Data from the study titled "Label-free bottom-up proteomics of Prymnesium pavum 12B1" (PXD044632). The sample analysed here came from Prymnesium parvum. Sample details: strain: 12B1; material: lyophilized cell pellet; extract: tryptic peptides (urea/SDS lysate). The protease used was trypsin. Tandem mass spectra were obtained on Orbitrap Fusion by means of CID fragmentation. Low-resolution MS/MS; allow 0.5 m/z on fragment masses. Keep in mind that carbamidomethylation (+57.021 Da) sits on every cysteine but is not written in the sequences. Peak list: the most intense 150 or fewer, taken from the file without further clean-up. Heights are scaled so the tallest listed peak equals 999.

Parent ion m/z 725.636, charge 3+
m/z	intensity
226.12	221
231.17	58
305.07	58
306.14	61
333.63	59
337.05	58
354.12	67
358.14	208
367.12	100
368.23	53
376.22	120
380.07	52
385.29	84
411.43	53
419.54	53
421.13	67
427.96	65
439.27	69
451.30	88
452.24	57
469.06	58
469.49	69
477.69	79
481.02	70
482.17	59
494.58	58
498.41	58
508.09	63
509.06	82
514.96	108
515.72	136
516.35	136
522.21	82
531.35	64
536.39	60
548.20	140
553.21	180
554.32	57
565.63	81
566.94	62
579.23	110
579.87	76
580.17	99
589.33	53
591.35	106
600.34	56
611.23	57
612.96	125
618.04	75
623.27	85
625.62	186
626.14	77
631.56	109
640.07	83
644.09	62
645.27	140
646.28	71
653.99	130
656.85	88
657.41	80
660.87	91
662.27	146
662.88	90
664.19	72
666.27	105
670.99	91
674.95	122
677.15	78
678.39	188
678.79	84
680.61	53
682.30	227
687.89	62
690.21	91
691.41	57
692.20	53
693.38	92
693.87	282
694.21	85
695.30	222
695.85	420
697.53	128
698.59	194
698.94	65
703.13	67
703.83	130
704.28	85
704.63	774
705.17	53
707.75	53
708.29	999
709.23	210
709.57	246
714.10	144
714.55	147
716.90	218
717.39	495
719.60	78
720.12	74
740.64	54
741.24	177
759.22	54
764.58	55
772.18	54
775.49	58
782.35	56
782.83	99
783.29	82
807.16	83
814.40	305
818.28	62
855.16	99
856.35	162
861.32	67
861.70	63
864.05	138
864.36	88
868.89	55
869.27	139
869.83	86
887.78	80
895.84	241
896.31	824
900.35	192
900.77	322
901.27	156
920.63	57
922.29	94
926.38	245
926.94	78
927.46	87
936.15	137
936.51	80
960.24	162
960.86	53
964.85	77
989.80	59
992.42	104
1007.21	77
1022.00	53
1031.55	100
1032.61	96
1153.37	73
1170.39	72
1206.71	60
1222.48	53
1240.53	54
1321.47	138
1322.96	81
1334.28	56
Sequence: AANKYM[Oxidation]CPCHGSQYDATGK (prob. 99%)
Theoretical neutral mass: 2173.8979 Da
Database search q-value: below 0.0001
From protein: plastoquinol--plastocyanin reductase (AB1Y20_010251, A0AB34K3G1)
Location: 156-174
Peak labels:
y3 305.07
b4-H2O 367.12
y4 376.22
b4 385.29
b5 548.20
b10++ 625.62
b11++ 653.99
y12++ 660.87
b6-NH3 or y17+++ 678.39
b6 695.30
b12++ 697.53
y7 782.35
y14++ 814.40
b7 855.16
y8 869.27
y15++ 896.31
b15++ 900.77
y9 926.38
b16++ 936.15
y16++ 960.24